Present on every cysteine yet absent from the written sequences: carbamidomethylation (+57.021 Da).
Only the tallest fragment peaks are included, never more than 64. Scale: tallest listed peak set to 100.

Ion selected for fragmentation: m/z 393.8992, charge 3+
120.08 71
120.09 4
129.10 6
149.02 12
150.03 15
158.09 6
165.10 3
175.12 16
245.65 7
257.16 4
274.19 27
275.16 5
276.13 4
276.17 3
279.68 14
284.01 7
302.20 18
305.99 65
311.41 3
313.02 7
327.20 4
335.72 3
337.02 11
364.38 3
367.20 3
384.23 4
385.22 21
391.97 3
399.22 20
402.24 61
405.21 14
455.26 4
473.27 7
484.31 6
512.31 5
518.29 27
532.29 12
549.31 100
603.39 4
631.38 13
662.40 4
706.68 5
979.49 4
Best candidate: FKELIFQVR [confident, 99%]
Modified residues: none | Molecular formula: C57H90N14O13 | Theoretical neutral mass: 1178.6812 Da | Precursor error: -4.6 ppm | Explained intensity: 62% | Source protein: GTP-binding protein Rit2 (RIT2, Q99578) | Precursor neutral mass: 1178.676 Da | Residues the ladder does not order: F1-K2
Peak identities:
120.08 71 imm(F)
120.09 4 unknown
129.10 6 unknown
149.02 12 unknown
150.03 15 unknown
158.09 6 y1-NH3
165.10 3 unknown
175.12 16 y1
245.65 7 unknown
257.16 4 y2-NH3
274.19 27 y2
275.16 5 y4++
276.13 4 internal-FQ
276.17 3 b2
279.68 14 unknown
284.01 7 unknown
302.20 18 unknown
305.99 65 unknown
311.41 3 unknown
313.02 7 unknown
327.20 4 unknown
335.72 3 unknown
337.02 11 unknown
364.38 3 unknown
367.20 3 unknown
384.23 4 y3-H2O
385.22 21 y3-NH3
391.97 3 unknown
399.22 20 unknown
402.24 61 y3
405.21 14 b3
455.26 4 unknown
473.27 7 unknown
484.31 6 unknown
512.31 5 unknown
518.29 27 b4
532.29 12 y4-NH3
549.31 100 y4
603.39 4 a5
631.38 13 b5
662.40 4 y5
706.68 5 unknown
979.49 4 unknown

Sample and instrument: Organism of origin: Homo sapiens. Digestion was done with trypsin. Fragmentation was done with HCD.